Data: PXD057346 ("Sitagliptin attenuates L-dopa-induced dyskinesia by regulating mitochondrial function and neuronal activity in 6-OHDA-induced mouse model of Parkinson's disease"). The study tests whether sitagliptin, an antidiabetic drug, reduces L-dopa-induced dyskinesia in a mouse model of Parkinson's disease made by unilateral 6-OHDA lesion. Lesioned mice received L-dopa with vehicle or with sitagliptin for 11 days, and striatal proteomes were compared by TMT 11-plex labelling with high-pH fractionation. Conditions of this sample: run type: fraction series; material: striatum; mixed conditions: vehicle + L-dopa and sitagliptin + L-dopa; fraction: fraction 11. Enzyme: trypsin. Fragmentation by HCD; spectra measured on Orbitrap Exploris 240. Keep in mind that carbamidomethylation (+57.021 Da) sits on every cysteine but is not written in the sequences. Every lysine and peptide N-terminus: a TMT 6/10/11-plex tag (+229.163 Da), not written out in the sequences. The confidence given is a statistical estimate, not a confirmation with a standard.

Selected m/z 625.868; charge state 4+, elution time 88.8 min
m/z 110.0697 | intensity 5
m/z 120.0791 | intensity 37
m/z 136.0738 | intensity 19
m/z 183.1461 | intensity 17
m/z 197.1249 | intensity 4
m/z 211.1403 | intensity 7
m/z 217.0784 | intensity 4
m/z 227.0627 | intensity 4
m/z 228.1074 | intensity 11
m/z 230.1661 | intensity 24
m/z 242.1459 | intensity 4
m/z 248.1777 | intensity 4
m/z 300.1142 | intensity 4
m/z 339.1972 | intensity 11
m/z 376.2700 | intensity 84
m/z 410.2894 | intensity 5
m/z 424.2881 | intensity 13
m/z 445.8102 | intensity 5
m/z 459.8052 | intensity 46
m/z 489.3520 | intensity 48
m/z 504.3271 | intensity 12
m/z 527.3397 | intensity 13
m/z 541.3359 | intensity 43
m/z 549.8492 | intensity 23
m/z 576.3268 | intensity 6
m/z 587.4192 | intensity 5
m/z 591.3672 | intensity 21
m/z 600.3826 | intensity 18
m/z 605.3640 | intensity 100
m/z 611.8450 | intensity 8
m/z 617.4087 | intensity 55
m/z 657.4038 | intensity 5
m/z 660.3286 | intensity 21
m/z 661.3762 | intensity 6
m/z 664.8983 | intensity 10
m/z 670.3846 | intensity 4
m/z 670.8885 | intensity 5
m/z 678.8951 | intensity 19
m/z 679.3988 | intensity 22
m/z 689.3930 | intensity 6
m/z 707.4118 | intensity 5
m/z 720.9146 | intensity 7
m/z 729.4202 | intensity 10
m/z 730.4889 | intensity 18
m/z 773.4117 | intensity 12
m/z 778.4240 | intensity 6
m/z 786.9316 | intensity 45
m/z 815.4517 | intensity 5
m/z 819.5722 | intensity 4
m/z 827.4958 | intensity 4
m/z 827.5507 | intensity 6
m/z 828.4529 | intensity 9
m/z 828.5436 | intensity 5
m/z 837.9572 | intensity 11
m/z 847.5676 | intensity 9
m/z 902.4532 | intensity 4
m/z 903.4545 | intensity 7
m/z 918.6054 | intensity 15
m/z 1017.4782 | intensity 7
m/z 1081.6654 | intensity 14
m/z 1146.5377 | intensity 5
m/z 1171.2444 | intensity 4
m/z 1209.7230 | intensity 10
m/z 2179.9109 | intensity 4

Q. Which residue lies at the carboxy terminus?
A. Residue: lysine (K).

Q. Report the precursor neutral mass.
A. Take the m/z, subtract 1.00728, multiply what remains by 4, and you get 2499.443 Da.

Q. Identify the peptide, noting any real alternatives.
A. KFIAYQFTDTPLQIK, near certain, 99%

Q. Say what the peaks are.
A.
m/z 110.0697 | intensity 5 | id unknown
m/z 120.0791 | intensity 37 | id imm(F)
m/z 136.0738 | intensity 19 | id imm(Y)
m/z 183.1461 | intensity 17 | id internal-PL-CO
m/z 197.1249 | intensity 4 | id unknown
m/z 211.1403 | intensity 7 | id internal-PL
m/z 217.0784 | intensity 4 | id internal-TD
m/z 227.0627 | intensity 4 | id unknown
m/z 228.1074 | intensity 11 | id unknown
m/z 230.1661 | intensity 24 | id whole tag
m/z 242.1459 | intensity 4 | id internal-LQ
m/z 248.1777 | intensity 4 | id unknown
m/z 300.1142 | intensity 4 | id unknown
m/z 339.1972 | intensity 11 | id internal-PLQ
m/z 376.2700 | intensity 84 | id y1
m/z 410.2894 | intensity 5 | id unknown
m/z 424.2881 | intensity 13 | id b3²⁺
m/z 445.8102 | intensity 5 | id unknown
m/z 459.8052 | intensity 46 | id b4²⁺
m/z 489.3520 | intensity 48 | id y2
m/z 504.3271 | intensity 12 | id unknown
m/z 527.3397 | intensity 13 | id unknown
m/z 541.3359 | intensity 43 | id b5²⁺
m/z 549.8492 | intensity 23 | id unknown
m/z 576.3268 | intensity 6 | id unknown
m/z 587.4192 | intensity 5 | id b1
m/z 591.3672 | intensity 21 | id unknown
m/z 600.3826 | intensity 18 | id y3-NH3
m/z 605.3640 | intensity 100 | id b6²⁺
m/z 611.8450 | intensity 8 | id unknown
m/z 617.4087 | intensity 55 | id y3
m/z 657.4038 | intensity 5 | id unknown
m/z 660.3286 | intensity 21 | id unknown
m/z 661.3762 | intensity 6 | id unknown
m/z 664.8983 | intensity 10 | id unknown
m/z 670.3846 | intensity 4 | id b7-NH3²⁺
m/z 670.8885 | intensity 5 | id b7-NH3²⁺+i
m/z 678.8951 | intensity 19 | id b7²⁺
m/z 679.3988 | intensity 22 | id b7²⁺+i
m/z 689.3930 | intensity 6 | id unknown
m/z 707.4118 | intensity 5 | id unknown
m/z 720.9146 | intensity 7 | id unknown
m/z 729.4202 | intensity 10 | id b8²⁺
m/z 730.4889 | intensity 18 | id y4
m/z 773.4117 | intensity 12 | id unknown
m/z 778.4240 | intensity 6 | id b9-NH3²⁺
m/z 786.9316 | intensity 45 | id b9²⁺
m/z 815.4517 | intensity 5 | id unknown
m/z 819.5722 | intensity 4 | id a3
m/z 827.4958 | intensity 4 | id unknown
m/z 827.5507 | intensity 6 | id unknown
m/z 828.4529 | intensity 9 | id b10-H2O²⁺
m/z 828.5436 | intensity 5 | id unknown
m/z 837.9572 | intensity 11 | id unknown
m/z 847.5676 | intensity 9 | id b3
m/z 902.4532 | intensity 4 | id unknown
m/z 903.4545 | intensity 7 | id unknown
m/z 918.6054 | intensity 15 | id b4
m/z 1017.4782 | intensity 7 | id unknown
m/z 1081.6654 | intensity 14 | id b5
m/z 1146.5377 | intensity 5 | id unknown
m/z 1171.2444 | intensity 4 | id unknown
m/z 1209.7230 | intensity 10 | id b6
m/z 2179.9109 | intensity 4 | id unknown

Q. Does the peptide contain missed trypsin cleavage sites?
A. Cleavage was missed after K1, for a total of 1.

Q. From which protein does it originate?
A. Transcription elongation factor SPT5 (Supt5h, O55201), residues 197 to 211 (other genes whose proteins hold it: 1).

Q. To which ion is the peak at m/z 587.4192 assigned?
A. mz=587.4192; ion=b1; description=the first residue (K), charge 1+